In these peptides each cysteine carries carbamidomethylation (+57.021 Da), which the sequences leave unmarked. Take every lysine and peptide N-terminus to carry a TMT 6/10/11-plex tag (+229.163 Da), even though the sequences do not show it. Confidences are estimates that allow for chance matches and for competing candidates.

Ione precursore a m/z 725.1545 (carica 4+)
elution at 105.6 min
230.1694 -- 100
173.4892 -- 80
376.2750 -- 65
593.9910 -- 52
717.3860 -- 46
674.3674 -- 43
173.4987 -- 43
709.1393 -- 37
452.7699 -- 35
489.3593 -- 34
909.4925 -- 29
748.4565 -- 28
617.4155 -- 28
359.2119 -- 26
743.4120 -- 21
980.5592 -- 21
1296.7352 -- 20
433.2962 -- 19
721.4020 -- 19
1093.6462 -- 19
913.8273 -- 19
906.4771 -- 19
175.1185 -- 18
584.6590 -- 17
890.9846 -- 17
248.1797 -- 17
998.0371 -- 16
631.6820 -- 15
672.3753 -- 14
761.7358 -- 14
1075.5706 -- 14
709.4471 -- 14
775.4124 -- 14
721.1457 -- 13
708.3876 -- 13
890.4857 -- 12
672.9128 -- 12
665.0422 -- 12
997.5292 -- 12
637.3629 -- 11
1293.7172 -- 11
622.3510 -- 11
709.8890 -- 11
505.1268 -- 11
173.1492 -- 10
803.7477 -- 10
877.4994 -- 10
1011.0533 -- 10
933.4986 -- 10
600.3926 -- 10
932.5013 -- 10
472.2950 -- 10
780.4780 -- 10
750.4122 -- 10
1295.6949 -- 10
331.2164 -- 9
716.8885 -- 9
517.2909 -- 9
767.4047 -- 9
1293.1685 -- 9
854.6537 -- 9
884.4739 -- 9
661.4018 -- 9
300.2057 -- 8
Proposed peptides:
  AMKDEEKMEIQEMQLK, probability 50%
  AMKDEEKMELQEMQLK, probability 50%
Leucine and isoleucine cannot be told apart here.
Neutral mass: 2896.589 Da
Ion assignments (first sequence):
mz,ion
230.1694,intact tag
376.2750,y1
452.7699,b4++
489.3593,y2
517.2909,b5++
593.9910,b9+++
600.3926,y3-NH3
617.4155,y3
622.3510,y11+++
631.6820,b10+++
674.3674,b11+++
717.3860,b12+++
748.4565,y4
803.7477,b14+++
877.4994,y5
890.4857,b9++
890.9846,b9++ isotope
997.5292,y12++
998.0371,y12++ isotope
1011.0533,b11++
1075.5706,b12++

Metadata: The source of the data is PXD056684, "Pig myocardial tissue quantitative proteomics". Species sampled: Sus scrofa domesticus. The sample: strain: Large White; material: myocardial tissue. The digestion used trypsin. Instrument: Orbitrap Fusion; fragmentation: HCD.